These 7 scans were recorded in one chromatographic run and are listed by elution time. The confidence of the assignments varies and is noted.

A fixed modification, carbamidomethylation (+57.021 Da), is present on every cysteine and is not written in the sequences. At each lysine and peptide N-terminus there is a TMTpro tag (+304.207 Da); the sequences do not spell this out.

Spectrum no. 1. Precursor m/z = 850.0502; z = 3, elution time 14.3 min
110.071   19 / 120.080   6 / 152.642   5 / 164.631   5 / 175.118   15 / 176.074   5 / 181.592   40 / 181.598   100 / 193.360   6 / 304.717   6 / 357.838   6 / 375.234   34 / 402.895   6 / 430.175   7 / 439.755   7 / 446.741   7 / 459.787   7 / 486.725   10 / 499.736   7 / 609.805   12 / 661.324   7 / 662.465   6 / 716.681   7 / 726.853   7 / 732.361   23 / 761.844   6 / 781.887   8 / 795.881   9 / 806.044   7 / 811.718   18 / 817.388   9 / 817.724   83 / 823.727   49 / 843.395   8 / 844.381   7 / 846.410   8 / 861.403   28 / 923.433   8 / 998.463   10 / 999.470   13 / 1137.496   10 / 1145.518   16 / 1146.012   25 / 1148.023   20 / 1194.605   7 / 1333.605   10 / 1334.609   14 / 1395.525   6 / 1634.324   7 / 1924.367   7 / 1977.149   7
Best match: S(ph)RSQEQDTSFHEANGDTVR (prob. 0.65) / SRS(ph)QEQDTSFHEANGDTVR (prob. 0.30)
Source protein: Serine/threonine/tyrosine-interacting-like protein 2 (Styxl2, Q148W8)
Fragment annotation (top candidate):
mz,ion
110.07,immonium H
120.08,immonium F
175.12,y1
375.23,y3
486.73,b5²⁺
499.74,y9²⁺
609.81,b8-H3PO4²⁺
661.32,y6
726.85,b10-H3PO4²⁺
732.36,y7
817.39,p-H3PO4³⁺
843.40,b4
861.40,y8
998.46,y9
1333.61,y12
1334.61,y12 isotope

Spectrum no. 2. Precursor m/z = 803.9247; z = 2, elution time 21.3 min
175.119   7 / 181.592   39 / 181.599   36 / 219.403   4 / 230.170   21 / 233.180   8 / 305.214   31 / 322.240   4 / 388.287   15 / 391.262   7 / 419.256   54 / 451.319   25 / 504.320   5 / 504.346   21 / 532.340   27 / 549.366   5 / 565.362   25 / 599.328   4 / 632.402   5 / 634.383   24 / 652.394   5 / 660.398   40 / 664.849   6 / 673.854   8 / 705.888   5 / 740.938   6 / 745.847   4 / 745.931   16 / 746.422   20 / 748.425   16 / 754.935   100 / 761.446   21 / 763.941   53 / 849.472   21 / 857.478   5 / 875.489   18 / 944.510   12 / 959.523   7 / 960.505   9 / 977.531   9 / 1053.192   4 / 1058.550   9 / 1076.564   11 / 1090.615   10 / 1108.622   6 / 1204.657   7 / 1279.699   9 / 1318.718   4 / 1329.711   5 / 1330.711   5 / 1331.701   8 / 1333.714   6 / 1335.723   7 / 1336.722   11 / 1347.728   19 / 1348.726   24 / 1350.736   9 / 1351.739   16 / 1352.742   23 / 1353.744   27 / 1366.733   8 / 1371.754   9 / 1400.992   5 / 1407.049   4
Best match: NIQTNS(ph)NK (prob. 0.99)
Explained intensity: 48%
Source protein: Plakophilin-2 (Pkp2, Q9CQ73)
Fragment annotation:
mz,ion
305.21,tag ion
391.26,a1
419.26,b1
451.32,y1
504.35,a2
532.34,b2
565.36,y2
632.40,a3
634.38,y3-H3PO4
660.40,b3
748.43,y4-H3PO4
754.94,p-H3PO4²⁺
761.45,b4
849.47,y5-H3PO4
857.48,b5-H2O
875.49,b5
944.51,b6-H3PO4
977.53,y6-H3PO4
1058.55,b7-H3PO4
1090.62,y7-H3PO4

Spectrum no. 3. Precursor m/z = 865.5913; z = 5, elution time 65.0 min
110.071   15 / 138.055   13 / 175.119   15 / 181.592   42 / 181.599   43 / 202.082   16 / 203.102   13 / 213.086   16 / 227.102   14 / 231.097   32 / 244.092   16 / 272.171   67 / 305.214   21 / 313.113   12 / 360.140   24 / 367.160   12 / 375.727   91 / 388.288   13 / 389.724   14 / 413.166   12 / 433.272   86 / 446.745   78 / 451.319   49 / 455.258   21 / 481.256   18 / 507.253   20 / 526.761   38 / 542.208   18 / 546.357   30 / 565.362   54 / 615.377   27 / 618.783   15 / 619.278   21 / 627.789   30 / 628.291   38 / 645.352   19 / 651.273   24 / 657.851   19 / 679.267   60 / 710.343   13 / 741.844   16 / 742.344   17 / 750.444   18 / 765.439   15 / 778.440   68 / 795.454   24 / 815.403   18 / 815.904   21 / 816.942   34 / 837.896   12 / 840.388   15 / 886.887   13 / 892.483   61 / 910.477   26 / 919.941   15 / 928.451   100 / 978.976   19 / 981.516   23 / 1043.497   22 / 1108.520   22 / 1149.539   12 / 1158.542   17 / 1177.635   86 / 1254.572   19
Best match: QIS(ph)YNCSDLDQSNVTEETPEGEEHPVADTENK (prob. 0.99)
Explained intensity: 56%
Source protein: SERPINE1 mRNA-binding protein 1 (Serbp1, Q9CY58)
Fragment annotation:
mz,ion
110.07,immonium H
202.08,int(SN)
203.10,int(TE-CO)
213.09,int(TE-H2O)
227.10,int(PE)
231.10,int(TE)
244.09,int(DQ)
305.21,tag ion
360.14,int(TEE)
413.17,int(PEGE)
433.27,b1
451.32,y1
542.21,int(PEGEE)
546.36,b2
565.36,y2
615.38,b3-H3PO4
657.85,y9²⁺
679.27,int(PEGEEH)
778.44,b4-H3PO4
795.45,y4
815.40,y12²⁺
815.90,y12²⁺ isotope
892.48,b5-H3PO4
910.48,y5
919.94,y14-NH3²⁺
928.45,y14²⁺
978.98,y15²⁺
981.52,y6
1043.50,y16²⁺
1149.54,y18-H2O²⁺
1158.54,y18²⁺
1177.64,y8
1254.57,b8-H3PO4

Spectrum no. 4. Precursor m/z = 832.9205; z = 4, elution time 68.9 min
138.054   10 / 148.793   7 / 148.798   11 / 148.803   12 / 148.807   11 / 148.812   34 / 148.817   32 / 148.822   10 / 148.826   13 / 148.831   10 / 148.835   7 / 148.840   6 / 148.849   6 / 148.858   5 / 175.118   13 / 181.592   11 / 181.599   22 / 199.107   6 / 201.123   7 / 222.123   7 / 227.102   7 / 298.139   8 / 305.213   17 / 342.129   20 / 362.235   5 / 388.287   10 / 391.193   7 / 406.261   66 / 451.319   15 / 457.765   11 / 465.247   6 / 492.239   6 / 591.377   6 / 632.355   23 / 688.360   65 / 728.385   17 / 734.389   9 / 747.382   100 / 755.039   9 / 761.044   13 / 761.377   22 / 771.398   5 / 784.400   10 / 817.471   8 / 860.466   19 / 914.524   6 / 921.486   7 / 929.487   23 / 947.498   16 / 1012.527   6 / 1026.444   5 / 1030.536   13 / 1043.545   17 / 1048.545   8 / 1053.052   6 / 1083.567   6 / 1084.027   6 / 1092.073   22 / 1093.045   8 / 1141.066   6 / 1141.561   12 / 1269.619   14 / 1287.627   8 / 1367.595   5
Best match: TPEDISTPPEGTKPCLQT(ph)PVTSER (prob. 0.99)
Explained intensity: 61%
Source protein: Ankyrin-2 (Ank2, Q8C8R3)
Fragment annotation:
mz,ion
175.12,y1
199.11,int(TP)
201.12,int(IS)
227.10,int(PE)
305.21,tag ion
342.13,int(PED)
391.19,y3
406.26,b1
492.24,y4
591.38,int(GTK)
632.36,b3
688.36,y6
747.38,b4
761.04,y17³⁺
761.38,y17³⁺ isotope
771.40,y7-H3PO4
817.47,int(PEGTK)
860.47,b5
914.52,int(PPEGTK)
929.49,b6-H2O
947.50,b6
1030.54,b7-H2O
1043.55,y16-H3PO4²⁺
1048.55,b7
1084.03,y16-NH3²⁺
1092.07,y17-H3PO4²⁺
1141.07,y17²⁺
1141.56,y17²⁺ isotope
1269.62,y11-H3PO4
1367.60,y11

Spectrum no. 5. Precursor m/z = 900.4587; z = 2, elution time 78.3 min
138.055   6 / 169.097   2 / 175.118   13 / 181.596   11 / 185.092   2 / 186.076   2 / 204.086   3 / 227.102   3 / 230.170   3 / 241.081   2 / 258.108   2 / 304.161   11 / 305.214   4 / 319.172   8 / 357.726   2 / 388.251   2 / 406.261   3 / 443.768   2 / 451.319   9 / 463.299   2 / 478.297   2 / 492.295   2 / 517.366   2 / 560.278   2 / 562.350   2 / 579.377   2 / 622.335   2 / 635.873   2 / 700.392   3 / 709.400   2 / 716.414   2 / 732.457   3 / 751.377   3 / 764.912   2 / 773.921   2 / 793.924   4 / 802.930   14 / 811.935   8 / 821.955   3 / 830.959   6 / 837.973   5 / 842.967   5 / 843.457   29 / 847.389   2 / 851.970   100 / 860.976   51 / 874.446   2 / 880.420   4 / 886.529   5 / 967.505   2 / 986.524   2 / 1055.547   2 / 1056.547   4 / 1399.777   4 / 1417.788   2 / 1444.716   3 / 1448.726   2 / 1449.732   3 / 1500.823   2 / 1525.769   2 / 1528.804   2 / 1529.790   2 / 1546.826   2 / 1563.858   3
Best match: WRS(ph)LQQLAEER (prob. 0.90)
Explained intensity: 9%
Source protein: Spectrin alpha chain, non-erythrocytic 1 (Sptan1, P16546)
Fragment annotation:
mz,ion
175.12,y1
304.16,y2
305.21,tag ion
463.30,a1
716.41,b3-H3PO4
986.52,y8
1055.55,b5

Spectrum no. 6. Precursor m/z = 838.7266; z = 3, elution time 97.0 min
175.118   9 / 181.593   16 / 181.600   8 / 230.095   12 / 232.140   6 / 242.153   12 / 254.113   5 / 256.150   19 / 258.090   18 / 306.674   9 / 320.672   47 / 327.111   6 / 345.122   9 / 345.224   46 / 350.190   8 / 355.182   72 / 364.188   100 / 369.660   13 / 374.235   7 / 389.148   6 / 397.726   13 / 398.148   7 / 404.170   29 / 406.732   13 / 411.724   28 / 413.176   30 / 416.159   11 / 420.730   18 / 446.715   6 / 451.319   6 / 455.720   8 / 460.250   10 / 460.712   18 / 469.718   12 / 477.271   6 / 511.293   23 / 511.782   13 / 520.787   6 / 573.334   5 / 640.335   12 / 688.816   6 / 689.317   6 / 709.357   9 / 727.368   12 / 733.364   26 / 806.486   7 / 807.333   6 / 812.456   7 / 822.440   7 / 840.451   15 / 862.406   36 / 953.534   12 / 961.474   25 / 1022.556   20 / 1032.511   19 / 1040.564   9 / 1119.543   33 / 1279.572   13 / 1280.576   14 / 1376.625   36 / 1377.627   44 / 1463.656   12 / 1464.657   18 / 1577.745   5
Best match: S(ph)HESLLSPCSAVECLDLGR (prob. 0.99)
Explained intensity: 74%
Source protein: RAS protein activator like 2 (Rasal2, E9PW37)
Fragment annotation:
mz,ion
175.12,y1
230.10,int(PC-CO)
232.14,y2
256.15,b2-H3PO4²⁺
258.09,int(PC)
320.67,b3-H3PO4²⁺
327.11,int(SPC-H2O)
345.12,int(SPC)
345.22,y3
364.19,b4-H3PO4²⁺
369.66,b3²⁺
389.15,int(VEC)
404.17,b4-H2O²⁺
413.18,b4²⁺
416.16,int(PCSA)
420.73,b5-H3PO4²⁺
460.25,y4
460.71,b5-H2O²⁺
469.72,b5²⁺
477.27,b6-H3PO4²⁺
511.29,b2-H3PO4
520.79,b7-H3PO4²⁺
573.33,y5
640.34,b3-H3PO4
688.82,y12²⁺
689.32,b9-H2O²⁺
727.37,b4-H3PO4
733.36,y6
807.33,b4-H2O
840.45,b5-H3PO4
862.41,y7
953.53,b6-H3PO4
961.47,y8
1032.51,y9
1040.56,b7-H3PO4
1119.54,y10
1279.57,y11
1280.58,y11 isotope
1376.63,y12
1377.63,b9-H2O
1463.66,y13
1464.66,b10-H2O

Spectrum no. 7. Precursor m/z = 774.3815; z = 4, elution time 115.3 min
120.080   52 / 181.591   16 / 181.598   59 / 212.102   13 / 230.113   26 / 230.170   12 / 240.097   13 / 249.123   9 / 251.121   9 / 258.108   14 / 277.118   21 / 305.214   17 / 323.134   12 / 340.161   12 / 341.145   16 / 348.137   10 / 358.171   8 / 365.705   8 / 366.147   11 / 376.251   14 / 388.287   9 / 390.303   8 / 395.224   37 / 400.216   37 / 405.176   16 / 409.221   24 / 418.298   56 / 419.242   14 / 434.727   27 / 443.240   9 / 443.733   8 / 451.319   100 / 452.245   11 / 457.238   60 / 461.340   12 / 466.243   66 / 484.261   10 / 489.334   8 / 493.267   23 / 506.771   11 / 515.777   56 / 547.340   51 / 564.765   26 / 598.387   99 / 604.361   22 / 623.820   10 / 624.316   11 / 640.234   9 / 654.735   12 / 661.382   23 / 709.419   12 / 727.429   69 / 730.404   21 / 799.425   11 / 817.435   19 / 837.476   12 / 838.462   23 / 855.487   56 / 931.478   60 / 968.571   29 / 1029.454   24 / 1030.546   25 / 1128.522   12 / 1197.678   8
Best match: IEGGS(ph)SNVFSMFEQTQIQEFK (prob. 0.95)
Explained intensity: 60%
Fragment annotation:
mz,ion
120.08,immonium F
212.10,int(QT-H2O)
230.11,int(QT)
240.10,int(EQ-H2O)
249.12,int(FE-CO)
258.11,int(EQ)
277.12,int(FE)
305.21,tag ion
340.16,int(QTQ-H2O)
348.14,int(FSM-H2O)
358.17,int(QTQ)
366.15,int(FSM)
390.30,a1
405.18,int(FEQ)
418.30,b1
419.24,y4-H2O²⁺
451.32,y1
547.34,b2
598.39,y2
604.36,b3
661.38,b4
709.42,y3-H2O
727.43,y3
730.40,b5-H3PO4
817.44,b6-H3PO4
837.48,y4-H2O
838.46,y4-NH3
855.49,y4
931.48,b7-H3PO4
968.57,y5
1029.45,b7
1030.55,b8-H3PO4
1128.52,b8
1197.68,y7

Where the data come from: Sample from Mus musculus. The study asks which genetic factors drive protein phosphorylation across genetically diverse mice. Heart, kidney and liver from one male and one female mouse of each of 58 Collaborative Cross strains were profiled for proteins, phosphopeptides and transcripts. Phosphorylation QTL were mapped and mediation analysis identified kinases and other regulators. Each run is a TMT multiplex of many mice. Conditions of this sample: strain: Collaborative Cross strains (mixed in multiplex); material: heart; treatment: fasted 6 hours; extract: Fe-NTA phosphopeptide enrichment; multiplexed samples: male and female mice of 58 Collaborative Cross strains plus pooled reference. Cleavage enzyme: trypsin. Fragmentation by HCD.